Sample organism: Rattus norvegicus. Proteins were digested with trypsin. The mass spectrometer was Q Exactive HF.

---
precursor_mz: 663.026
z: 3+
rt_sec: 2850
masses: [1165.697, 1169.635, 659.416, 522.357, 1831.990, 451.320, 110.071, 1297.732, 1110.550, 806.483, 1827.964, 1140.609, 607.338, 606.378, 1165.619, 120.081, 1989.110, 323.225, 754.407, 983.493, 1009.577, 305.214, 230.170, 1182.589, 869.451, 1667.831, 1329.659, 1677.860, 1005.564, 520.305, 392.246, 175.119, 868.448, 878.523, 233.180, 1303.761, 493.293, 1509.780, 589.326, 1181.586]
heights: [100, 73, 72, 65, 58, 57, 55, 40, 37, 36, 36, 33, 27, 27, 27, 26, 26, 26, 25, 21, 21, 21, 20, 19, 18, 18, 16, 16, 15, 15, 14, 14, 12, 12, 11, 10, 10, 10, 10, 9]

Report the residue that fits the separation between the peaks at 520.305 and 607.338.
Gap: 87.033 | Match: serine (S) | Residue mass: 87.032

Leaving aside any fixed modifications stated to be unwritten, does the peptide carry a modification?
Yes, the peptide is modified: a TMTpro tag on the N-terminus and a TMTpro tag on K12.

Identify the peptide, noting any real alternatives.
(+304.21)-SQSFNNQAFHAK(+304.21) - 99%

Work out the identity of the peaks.
mz,ion
659.42,y3
522.36,y2
451.32,y1
110.07,immonium H
1110.55,b7
806.48,y4
607.34,b3
120.08,immonium F
754.41,b4
305.21,intact tag
520.31,b2
392.25,b1
868.45,b5
589.33,b3-H2O
1181.59,b8

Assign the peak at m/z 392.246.
That peak, m/z 392.246, is b1: the first residue (S), charge 1+.

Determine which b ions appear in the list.
b1, b2, b3, b4, b5, b7 and b8.